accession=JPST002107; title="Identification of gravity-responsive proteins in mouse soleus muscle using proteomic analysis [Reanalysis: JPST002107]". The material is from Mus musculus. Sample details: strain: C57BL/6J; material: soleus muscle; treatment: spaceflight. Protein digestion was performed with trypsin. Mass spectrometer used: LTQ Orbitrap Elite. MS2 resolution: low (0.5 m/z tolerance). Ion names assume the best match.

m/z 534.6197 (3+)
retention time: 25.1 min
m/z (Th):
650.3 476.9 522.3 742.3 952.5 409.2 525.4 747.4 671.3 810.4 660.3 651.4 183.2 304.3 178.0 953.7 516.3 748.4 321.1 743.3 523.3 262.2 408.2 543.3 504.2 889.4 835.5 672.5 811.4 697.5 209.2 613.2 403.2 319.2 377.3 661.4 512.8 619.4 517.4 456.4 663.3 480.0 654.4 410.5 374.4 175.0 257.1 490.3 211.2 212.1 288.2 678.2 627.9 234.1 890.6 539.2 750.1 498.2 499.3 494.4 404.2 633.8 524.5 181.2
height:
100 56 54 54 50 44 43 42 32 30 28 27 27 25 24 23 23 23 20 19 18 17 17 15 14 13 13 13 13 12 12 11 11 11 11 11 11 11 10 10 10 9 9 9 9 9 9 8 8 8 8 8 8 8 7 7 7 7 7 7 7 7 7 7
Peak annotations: y3 at 319.2 | y5 at 543.3 | y6 at 671.3 | y7 at 742.3 | y9 at 952.5 | y9^2 at 476.9 | y13^2 at 697.5 | b2 at 209.2 | b4 at 409.2 | b5 at 522.3 | b6 at 650.3 | b7 at 747.4 | b7^2 at 374.4 | y6-NH3 at 654.4 | a2 at 181.2 | b5+i at 523.3 | b6+i at 651.4 | y6+i at 672.5 | y7+i at 743.3 | b7+i at 748.4 | y9+i at 953.7
Putative IDs:
* HAAEIQPLAQSHATK, probability 99%
Theoretical neutral mass: 1600.8322 Da | Error: +3.2 ppm | Matched intensity: 53% | Cleavages seen: 9 of 14 | From protein: Myoglobin (Mb, P04247) | Position in protein: 83-97 | Taxon: Mus musculus | Cleavage: one end was not made by the enzyme